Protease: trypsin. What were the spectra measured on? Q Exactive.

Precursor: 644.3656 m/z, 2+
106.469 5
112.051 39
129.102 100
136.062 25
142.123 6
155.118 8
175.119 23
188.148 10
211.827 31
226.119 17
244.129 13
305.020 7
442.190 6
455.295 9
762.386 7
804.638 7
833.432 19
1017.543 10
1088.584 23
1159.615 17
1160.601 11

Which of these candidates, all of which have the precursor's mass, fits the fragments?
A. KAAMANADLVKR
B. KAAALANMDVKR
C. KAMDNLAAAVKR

Which one? B, KAAALANMDVKR. Match counts for b and y ions: 4 for A, 7 for B and 3 for C.

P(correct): 0.99
Identified fragments:
- 175.12: y1+
- 762.39: y6+
- 833.43: y7+
- 1017.54: y9+
- 1088.58: y10+
- 1159.62: y11+
- 455.30: b5+